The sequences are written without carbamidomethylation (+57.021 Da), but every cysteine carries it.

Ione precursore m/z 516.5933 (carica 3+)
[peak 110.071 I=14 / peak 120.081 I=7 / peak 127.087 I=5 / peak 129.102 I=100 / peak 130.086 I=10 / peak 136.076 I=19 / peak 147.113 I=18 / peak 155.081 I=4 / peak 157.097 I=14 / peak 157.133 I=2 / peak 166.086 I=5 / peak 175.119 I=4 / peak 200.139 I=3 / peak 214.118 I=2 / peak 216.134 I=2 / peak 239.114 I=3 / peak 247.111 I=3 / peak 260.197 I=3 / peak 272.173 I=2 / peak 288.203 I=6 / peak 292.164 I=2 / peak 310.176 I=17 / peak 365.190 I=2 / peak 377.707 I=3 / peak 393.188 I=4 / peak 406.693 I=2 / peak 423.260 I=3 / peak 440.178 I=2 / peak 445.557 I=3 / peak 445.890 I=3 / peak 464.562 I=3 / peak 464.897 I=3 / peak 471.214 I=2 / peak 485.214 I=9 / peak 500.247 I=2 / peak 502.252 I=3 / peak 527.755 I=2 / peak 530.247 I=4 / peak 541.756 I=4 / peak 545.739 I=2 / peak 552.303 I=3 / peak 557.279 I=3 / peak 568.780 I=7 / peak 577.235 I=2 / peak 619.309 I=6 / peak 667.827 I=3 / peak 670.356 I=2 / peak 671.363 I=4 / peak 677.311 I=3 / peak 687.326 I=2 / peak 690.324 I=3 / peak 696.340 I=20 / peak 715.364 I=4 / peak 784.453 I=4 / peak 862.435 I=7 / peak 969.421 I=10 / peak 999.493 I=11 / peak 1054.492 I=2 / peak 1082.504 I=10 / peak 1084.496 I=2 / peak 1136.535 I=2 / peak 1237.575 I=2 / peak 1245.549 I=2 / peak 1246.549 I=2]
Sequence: GVGPTHHFYEIYK (99%)
Modified residues: none
Molecular formula: C74H102N18O19
Monoisotopic mass: 1546.7569 Da
Mass error: +0.8 ppm
Share of listed intensity explained: 71%
Bond coverage: 11 of 12
Protein match: Hydroxymethylpyrimidine/phosphomethylpyrimidine kinase (thiD, A0A857DEW5)
Position in protein: 249-261
Measured neutral mass: 1546.758 Da
Order taken from the database: G1-V2
Annotation: 147.113 (y1); 310.176 (y2); 423.260 (y3); 552.303 (y4); 715.364 (y5); 862.435 (y6); 999.493 (y7); 500.247 (y7++); 568.780 (y8++); 619.309 (y9++); 667.827 (y10++); 445.557 (y10+++); 696.340 (y11++); 464.562 (y11+++); 157.097 (b2); 214.118 (b3); 130.086 (y1-NH3); 292.164 (y2-H2O); 129.102 (a2); 127.087 (internal-GP-CO); 155.081 (internal-GP); 239.114 (internal-TH); 393.188 (internal-GPTH); 440.178 (internal-FYE); 110.071 (imm H); 120.081 (imm F); 136.076 (imm Y); 445.890 (y10+++ M+1); 464.897 (y11+++ M+1)

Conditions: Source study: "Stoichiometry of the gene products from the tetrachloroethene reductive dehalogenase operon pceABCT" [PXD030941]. Source organism: Dehalobacter restrictus. Digestion of the proteins employed trypsin. Fragmentation: HCD; instrument: Orbitrap Exploris 480.